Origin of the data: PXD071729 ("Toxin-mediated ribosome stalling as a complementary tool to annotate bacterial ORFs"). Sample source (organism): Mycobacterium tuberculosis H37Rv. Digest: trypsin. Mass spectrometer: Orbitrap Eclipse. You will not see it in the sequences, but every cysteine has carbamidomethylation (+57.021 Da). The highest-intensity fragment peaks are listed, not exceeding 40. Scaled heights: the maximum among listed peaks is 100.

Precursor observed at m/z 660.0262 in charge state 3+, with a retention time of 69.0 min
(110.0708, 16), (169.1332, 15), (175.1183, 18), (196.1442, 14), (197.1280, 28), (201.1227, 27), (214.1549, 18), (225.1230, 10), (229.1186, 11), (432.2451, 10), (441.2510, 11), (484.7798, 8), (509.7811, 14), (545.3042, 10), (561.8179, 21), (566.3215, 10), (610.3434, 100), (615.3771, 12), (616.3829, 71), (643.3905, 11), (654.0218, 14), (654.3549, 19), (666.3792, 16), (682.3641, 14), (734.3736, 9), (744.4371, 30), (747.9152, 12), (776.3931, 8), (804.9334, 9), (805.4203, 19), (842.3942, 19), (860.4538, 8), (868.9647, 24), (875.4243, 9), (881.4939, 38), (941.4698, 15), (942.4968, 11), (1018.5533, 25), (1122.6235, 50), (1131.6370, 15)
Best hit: QLGANYTVLHHTQLLNR (prob. 0.99)
PTMs: none
Calculated monoisotopic mass: 1977.0544 Da
Error: +1.2 ppm
Intensity explained: 46%
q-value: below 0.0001
Organism: Mycobacterium tuberculosis
Precursor neutral mass: 1977.057 Da
Annotated peaks:
(110.0708, 16) (H immonium), (169.1332, 15) (n/a), (175.1183, 18) (y1), (196.1442, 14) (n/a), (197.1280, 28) (n/a), (201.1227, 27) (internal TV), (214.1549, 18) (a2), (225.1230, 10) (b2-17), (229.1186, 11) (n/a), (432.2451, 10) (y7-18(2+)), (441.2510, 11) (y7(2+)), (484.7798, 8) (n/a), (509.7811, 14) (y8(2+)), (545.3042, 10) (n/a), (561.8179, 21) (n/a), (566.3215, 10) (y9(2+)), (610.3434, 100) (n/a), (615.3771, 12) (n/a), (616.3829, 71) (n/a), (643.3905, 11) (y5), (654.0218, 14) (precursor-18(3+)), (654.3549, 19) (precursor-17(3+)), (666.3792, 16) (y11(2+)), (682.3641, 14) (n/a), (734.3736, 9) (n/a), (744.4371, 30) (y6), (747.9152, 12) (y12(2+)), (776.3931, 8) (n/a), (804.9334, 9) (y13(2+)), (805.4203, 19) (n/a), (842.3942, 19) (n/a), (860.4538, 8) (y15-17(2+)), (868.9647, 24) (y15(2+)), (875.4243, 9) (n/a), (881.4939, 38) (y7), (941.4698, 15) (n/a), (942.4968, 11) (b9-18), (1018.5533, 25) (y8), (1122.6235, 50) (n/a), (1131.6370, 15) (y9)